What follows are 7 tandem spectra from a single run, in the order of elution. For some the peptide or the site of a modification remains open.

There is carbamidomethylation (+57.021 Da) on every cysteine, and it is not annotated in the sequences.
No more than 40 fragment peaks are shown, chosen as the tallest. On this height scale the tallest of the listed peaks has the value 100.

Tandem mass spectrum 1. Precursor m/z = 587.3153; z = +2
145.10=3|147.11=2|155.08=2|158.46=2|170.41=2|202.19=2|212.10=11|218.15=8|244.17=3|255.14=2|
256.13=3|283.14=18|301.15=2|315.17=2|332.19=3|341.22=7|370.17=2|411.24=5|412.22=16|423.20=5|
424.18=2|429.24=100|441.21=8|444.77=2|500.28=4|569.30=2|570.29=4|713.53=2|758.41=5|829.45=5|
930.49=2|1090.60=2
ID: LNSM(ox)GLIPNAK 55% or other 45%
Measured neutral mass: 1172.616 Da
Identified fragments: 147.11 -> y1 | 218.15 -> y2 | 332.19 -> y3 | 429.24 -> y4 | 315.17 -> b3 | 411.24 -> y4-H2O | 412.22 -> y4-NH3 | 212.10 -> int(PN) | 283.14 -> int(PNA)

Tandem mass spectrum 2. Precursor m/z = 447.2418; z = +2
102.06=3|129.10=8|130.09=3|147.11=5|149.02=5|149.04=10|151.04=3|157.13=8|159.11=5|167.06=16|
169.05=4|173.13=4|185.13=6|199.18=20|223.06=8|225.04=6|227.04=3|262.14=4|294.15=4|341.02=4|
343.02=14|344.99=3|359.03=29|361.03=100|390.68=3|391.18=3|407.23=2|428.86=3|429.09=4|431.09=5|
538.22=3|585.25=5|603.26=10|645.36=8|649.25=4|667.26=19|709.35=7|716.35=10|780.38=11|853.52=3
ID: IASSQIM(ox)K 85% or other 15%
PTMs: oxidation on M7; Explained intensity: 17%; Bonds covered: 5 of 7; Protein: Large ribosomal subunit protein bL19m (IMG1, P25626); Organism: Saccharomyces cerevisiae; Measured neutral mass: 892.469 Da; Order not shown by the fragments: S3-Q5
Identified fragments: 147.11 -> y1 | 294.15 -> y2 | 407.23 -> y3 | 709.35 -> y6 | 780.38 -> y7 | 185.13 -> b2 | 129.10 -> y1-H2O | 130.09 -> y1-NH3 | 645.36 -> y6-CH4SO | 157.13 -> a2

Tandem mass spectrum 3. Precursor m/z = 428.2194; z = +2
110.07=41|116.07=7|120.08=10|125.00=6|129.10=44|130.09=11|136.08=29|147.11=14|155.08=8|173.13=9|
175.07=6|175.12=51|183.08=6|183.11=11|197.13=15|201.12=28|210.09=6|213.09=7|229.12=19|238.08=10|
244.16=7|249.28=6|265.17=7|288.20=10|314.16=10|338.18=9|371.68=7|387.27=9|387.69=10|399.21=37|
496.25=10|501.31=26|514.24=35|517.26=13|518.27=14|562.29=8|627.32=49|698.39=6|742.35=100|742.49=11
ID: IDLDSHR 80% or other 20%
Measured neutral mass: 854.424 Da
Identified fragments: 175.12 -> y1 | 399.21 -> y3 | 514.24 -> y4 | 627.32 -> y5 | 314.16 -> y5^2+ | 742.35 -> y6 | 371.68 -> y6^2+ | 229.12 -> b2 | 201.12 -> a2 | 110.07 -> immonium H

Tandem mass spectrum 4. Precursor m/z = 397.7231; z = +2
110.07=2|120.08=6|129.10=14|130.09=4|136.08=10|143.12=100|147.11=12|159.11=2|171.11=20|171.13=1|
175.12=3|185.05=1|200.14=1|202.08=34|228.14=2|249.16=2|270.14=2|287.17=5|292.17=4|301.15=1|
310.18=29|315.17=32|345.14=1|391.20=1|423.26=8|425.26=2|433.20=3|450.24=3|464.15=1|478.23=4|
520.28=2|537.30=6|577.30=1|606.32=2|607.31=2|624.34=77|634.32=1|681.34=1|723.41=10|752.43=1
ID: AVSNLYK 98%
PTMs: none; Explained intensity: 90%; Bonds covered: 6 of 6; Protein: Succinate--CoA ligase [ADP-forming] subunit beta, mitochondrial (LSC2, P53312); Organism: Saccharomyces cerevisiae; Measured neutral mass: 793.432 Da; Order not shown by the fragments: none
Identified fragments: 147.11 -> y1 | 310.18 -> y2 | 423.26 -> y3 | 537.30 -> y4 | 624.34 -> y5 | 723.41 -> y6 | 171.11 -> b2 | 129.10 -> y1-H2O | 130.09 -> y1-NH3 | 292.17 -> y2-H2O | 520.28 -> y4-NH3 | 606.32 -> y5-H2O | 607.31 -> y5-NH3 | 143.12 -> a2 | 200.14 -> int(NL-CO) | 202.08 -> int(SN) | 228.14 -> int(NL) | 301.15 -> int(VSN) | 315.17 -> int(SNL) | 478.23 -> int(SNLY) | 136.08 -> immonium Y

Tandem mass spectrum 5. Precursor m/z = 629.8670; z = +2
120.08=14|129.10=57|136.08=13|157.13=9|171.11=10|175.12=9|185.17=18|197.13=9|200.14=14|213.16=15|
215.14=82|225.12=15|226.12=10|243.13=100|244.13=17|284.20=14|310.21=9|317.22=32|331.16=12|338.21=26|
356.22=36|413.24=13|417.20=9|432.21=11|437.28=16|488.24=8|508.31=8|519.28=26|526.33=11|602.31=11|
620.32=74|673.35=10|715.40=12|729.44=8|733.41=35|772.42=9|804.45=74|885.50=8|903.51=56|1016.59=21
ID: none found
Measured neutral mass: 1257.719 Da

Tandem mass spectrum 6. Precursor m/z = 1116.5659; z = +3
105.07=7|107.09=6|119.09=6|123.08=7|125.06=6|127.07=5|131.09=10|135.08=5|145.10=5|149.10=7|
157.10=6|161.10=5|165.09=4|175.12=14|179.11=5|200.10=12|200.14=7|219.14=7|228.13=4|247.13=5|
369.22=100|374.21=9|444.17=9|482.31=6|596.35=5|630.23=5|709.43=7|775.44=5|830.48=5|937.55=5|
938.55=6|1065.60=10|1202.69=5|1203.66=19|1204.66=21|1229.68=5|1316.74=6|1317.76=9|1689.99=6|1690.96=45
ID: QVVSFTIGSVDIFEEQM(ox)DQIQDLLNIPPR 90%
PTMs: oxidation on M17; Explained intensity: 40%; Bonds covered: 9 of 28; Protein: Mitochondrial inner membrane m-AAA protease component YTA10 (AFG3, P39925); Organism: Saccharomyces cerevisiae; Measured neutral mass: 3346.676 Da; Order not shown by the fragments: Q1-V2, V3-I7, G8-I20, D22-L23
Identified fragments: 175.12 -> y1 | 369.22 -> y3 | 482.31 -> y4 | 596.35 -> y5 | 709.43 -> y6 | 937.55 -> y8 | 1065.60 -> y9 | 228.13 -> b2 | 775.44 -> b7 | 200.14 -> a2 | 938.55 -> y8 isotope

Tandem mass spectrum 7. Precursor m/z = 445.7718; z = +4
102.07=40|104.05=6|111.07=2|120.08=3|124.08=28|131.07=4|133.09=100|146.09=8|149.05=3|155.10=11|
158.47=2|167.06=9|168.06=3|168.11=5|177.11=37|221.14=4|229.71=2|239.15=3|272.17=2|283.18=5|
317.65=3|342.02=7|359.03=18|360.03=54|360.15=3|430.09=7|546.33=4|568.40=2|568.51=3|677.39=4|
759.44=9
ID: no reliable match
Measured neutral mass: 1779.058 Da

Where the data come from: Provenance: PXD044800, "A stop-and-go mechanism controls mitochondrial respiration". The sample was taken from Saccharomyces cerevisiae. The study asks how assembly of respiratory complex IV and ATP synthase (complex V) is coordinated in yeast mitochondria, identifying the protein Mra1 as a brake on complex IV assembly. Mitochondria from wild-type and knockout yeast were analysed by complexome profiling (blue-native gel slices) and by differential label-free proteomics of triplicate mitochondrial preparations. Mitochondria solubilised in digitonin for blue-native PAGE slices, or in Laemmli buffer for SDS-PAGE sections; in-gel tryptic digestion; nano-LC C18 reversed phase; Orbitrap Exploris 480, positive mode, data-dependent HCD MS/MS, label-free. The sample: material: mitochondria. The proteins were cleaved with trypsin. Instrument of acquisition: Orbitrap Exploris 480.